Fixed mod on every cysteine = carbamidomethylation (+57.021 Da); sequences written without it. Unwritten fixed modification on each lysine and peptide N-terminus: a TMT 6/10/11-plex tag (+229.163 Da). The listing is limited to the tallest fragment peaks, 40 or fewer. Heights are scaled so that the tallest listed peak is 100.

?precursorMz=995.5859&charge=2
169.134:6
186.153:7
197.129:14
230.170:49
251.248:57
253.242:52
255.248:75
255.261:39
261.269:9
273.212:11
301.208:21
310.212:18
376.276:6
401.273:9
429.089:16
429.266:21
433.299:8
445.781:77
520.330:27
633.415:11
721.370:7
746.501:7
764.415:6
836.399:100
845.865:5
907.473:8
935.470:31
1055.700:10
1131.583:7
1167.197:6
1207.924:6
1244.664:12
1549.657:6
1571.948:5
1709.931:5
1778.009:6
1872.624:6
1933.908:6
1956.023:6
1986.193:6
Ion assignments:
y1	376.28
y2	433.30
y3	520.33
y4	633.42
y5	746.50
y8	1055.70
b1	301.21
b2	429.27
b4	721.37
b5	836.40
b6	935.47
b8	1131.58
b9	1244.66
a1	273.21
a2	401.27
a6	907.47
int. PVL	310.21
intact tag	230.17
First choice: AQYEDVPVLLISGK
Probability: 99%
Runners-up: none close
PTMs: only the fixed ones
Monoisotopic mass: 1989.1552 Da
Precursor error: +1.0 ppm

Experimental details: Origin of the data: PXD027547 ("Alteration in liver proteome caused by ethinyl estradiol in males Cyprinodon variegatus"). Source species: Cyprinodon variegatus. The study asks how the synthetic estrogen ethinyl estradiol changes the liver proteome of adult male sheepshead minnow. Fish were exposed to 100 ng/L ethinyl estradiol or a DMSO solvent control for 7 days. Five pools per treatment, each of three fish, were labelled in one TMT10-plex set and split into 8 fractions. Sample conditions: run type: fraction series; material: liver; sex: male; TMT mix: 5 ethinyl estradiol 100 ng/L pools and 5 solvent control (DMSO) pools; time: 7 days exposure. Proteolysis was carried out with trypsin. Note that the instrument was LTQ Orbitrap Elite.